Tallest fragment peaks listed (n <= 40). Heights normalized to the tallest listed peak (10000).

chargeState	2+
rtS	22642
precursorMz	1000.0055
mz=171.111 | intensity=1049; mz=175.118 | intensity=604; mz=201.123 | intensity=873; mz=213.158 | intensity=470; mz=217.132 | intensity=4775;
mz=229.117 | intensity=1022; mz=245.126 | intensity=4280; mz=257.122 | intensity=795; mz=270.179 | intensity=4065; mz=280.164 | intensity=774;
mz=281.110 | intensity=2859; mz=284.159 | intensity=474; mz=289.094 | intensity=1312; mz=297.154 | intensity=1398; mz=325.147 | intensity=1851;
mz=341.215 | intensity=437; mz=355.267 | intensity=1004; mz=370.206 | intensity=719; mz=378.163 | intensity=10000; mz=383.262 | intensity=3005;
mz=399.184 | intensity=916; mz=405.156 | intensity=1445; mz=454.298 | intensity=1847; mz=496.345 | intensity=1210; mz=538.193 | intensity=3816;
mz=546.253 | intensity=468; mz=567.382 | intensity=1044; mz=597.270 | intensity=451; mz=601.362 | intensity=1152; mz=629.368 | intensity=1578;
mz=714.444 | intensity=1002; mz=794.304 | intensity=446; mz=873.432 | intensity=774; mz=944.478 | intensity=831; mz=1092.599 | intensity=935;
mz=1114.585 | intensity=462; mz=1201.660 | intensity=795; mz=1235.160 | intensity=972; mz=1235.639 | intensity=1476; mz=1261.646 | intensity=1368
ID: GLVLIAFSQYLQQC[Carbamidomethyl]PFD (confidence 0.99)
Mods: carbamidomethylation on C14
Elemental formula: C93H139N21O26S
Calculated monoisotopic mass: 1997.9921 Da
Precursor mass error: +2.2 ppm
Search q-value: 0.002
Source protein: Albumin (ALB, P02769)
Taxon: Bos taurus
Precursor neutral mass: 1997.996 Da
Residues the ladder does not order: G1-L2, S8-Y10, F16-D17
Peak assignments: 378.163 [y3] | 217.132 [internal-PF-CO] | 245.126 [internal-PF] | 270.179 [b3] | 538.193 [y4] | 383.262 [b4] | 281.110 [y2] | 405.156 [internal-C[Carbamidomethyl]PF] | 289.094 [internal-QC[Carbamidomethyl]] | 496.345 [b5] | 171.111 [b2] | 567.382 [b6] | 355.267 [a4] | 714.444 [b7] | 1092.599 [b10] | 257.122 [internal-QQ] | 370.206 [internal-LQQ] | 213.158 [internal-LV] | 794.304 [y6]

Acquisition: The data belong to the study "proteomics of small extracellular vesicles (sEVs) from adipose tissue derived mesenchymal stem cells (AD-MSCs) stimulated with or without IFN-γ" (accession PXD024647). Biological source: Homo sapiens. Enzymatic digestion was performed using trypsin. For these measurements the instrument was Q Exactive HF.